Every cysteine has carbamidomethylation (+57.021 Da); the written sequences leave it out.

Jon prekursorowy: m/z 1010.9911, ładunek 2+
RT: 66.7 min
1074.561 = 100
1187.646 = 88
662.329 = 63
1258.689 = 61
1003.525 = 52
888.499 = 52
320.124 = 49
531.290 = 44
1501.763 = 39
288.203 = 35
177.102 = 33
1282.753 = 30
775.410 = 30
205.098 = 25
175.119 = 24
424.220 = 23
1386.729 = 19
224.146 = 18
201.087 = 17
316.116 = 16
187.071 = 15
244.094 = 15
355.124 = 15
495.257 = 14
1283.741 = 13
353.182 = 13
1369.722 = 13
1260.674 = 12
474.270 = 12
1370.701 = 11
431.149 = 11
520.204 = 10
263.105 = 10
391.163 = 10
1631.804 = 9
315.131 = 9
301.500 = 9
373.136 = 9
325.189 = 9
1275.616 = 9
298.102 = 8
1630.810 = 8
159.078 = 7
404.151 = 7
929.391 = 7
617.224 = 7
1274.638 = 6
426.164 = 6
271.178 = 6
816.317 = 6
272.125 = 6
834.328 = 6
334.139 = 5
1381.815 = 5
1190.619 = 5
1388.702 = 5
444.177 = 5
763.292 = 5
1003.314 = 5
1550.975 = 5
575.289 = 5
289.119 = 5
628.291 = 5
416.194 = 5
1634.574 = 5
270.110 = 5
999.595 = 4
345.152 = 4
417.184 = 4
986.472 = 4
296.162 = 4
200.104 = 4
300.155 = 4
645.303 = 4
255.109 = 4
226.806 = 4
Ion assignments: 175.119: y1 +R, 288.203: y2 +L, 474.270: y4 +GE, 531.290: y5 +G, 662.329: y6 +M, 775.410: y7 +I, 888.499: y8 +L, 1003.525: y9 +D, 1074.561: y10 +A, 1187.646: y11 +L, 1258.689: y12 +A, 1386.729: y13 +Q, 1501.763: y14 +D, 1630.810: y15 +E, 205.098: b2 +GF, 320.124: b3 +D, 391.163: b4 +A, 520.204: b5 +E, 763.292: b7 +DQ, 834.328: b8 +A, 271.178: y2-NH3, 645.303: y6-NH3, 1369.722: y13-NH3, 617.224: b6-H2O, 816.317: b8-H2O, 929.391: b9-H2O, 177.102: a2, 159.078: internal-DA-CO, 187.071: internal-DA, 200.104: internal-QA, 201.087: internal-AE, 244.094: internal-DQ, 263.105: internal-FD, 298.102: internal-DAE-H2O, 300.155: internal-LAD, 315.131: internal-DQA, 316.116: internal-DAE, 334.139: internal-FDA, 355.124: internal-EDQ-H2O, 373.136: internal-EDQ, 1631.804: y15 isotope
Best candidate: GFDAEDQALADLIMGGELR
How sure: 99%
Formula: C86H137N23O31S
Precursor error: +5.2 ppm
Bond coverage: 16 of 18
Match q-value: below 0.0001
Source protein: 3-hydroxyacyl-CoA dehydrogenase NAD-binding domain-containing protein (OGH68_29135, A0ABY6IHF2)
Precursor neutral mass: 2019.968 Da
Order not shown by the fragments: G1-F2, G16-E17

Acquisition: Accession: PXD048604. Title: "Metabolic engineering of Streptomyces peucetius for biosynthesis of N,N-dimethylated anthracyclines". The sample was obtained from Streptomyces peucetius subsp. caesius. Protease: trypsin. These are HCD spectra acquired on Q Exactive HF.